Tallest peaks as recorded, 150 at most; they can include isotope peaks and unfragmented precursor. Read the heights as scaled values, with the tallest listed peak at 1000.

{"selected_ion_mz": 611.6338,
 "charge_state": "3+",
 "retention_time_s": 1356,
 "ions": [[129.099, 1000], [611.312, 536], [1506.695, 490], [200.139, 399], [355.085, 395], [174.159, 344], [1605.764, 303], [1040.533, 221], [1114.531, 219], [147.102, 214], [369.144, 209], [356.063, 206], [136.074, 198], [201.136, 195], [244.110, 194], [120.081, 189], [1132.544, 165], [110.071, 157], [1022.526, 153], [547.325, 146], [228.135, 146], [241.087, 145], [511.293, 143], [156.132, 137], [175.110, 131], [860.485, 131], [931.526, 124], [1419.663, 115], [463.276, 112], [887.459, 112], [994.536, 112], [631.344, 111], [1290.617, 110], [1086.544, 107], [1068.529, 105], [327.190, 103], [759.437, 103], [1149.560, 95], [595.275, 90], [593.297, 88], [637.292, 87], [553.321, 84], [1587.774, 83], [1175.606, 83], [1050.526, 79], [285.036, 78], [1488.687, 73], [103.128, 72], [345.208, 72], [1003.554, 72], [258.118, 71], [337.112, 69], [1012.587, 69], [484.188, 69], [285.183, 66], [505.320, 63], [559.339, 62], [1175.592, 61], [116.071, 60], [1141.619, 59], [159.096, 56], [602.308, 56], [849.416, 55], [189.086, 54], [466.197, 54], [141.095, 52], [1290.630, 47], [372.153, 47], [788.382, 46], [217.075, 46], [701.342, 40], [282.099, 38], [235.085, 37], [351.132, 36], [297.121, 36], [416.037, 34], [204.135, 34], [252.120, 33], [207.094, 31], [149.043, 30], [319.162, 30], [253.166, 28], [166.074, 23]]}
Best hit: NLVSEDDEATKEIVDR
Conf.: 0.99
Chemical formula: C75H125N21O32 | Precursor error: -0.2 ppm | Intensity explained: 20% | Backbone bonds with an ion: 9 of 15 | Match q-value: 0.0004 | Neutral mass: 1831.880 Da | Order not shown by the fragments: N1-L2, D7-E8, E12-R16
Peaks accounted for:
200.139 a2
228.135 b2
631.344 y5
759.437 y6
860.485 y7
931.526 y8
1175.592 y10
1290.617 y11
1419.663 y12
1488.687 y13-H2O
1506.695 y13
1605.764 y14

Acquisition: Enzyme: trypsin.